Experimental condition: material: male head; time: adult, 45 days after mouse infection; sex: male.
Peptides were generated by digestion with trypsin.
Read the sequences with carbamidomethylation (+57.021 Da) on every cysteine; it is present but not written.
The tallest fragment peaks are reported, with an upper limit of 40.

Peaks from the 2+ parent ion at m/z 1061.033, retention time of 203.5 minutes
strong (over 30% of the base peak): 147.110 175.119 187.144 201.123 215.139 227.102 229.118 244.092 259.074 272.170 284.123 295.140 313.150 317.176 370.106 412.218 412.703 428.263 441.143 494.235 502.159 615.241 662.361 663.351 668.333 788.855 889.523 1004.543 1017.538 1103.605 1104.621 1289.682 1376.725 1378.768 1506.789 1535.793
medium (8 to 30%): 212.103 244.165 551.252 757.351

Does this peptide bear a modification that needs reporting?
Yes, the peptide carries cyclisation to pyroglutamate on the N-terminus and oxidation on M2.

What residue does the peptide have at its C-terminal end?
Arginine [R].

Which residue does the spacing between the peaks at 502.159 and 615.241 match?
A gap of 113.082 fits leucine or isoleucine (L/I), residue mass 113.084.

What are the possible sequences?
[-17.0265]-QM[+15.9949]ENIQTFLNAAVAYGVPR, 90%

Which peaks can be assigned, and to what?
mz,ion
175.119,y1
259.074,b2
272.170,y2
370.106,b3-18
428.263,y4
502.159,b4
615.241,b5
662.361,y6
1017.538,y10
1506.789,y14

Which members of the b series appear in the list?
b2, b4 and b5.

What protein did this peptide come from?
Calponin (G4LUS0), residues 95 to 113.

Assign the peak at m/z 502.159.
The annotation at m/z 502.159 is b4, which stands for the first 4 residues (QMEN), charge 1+.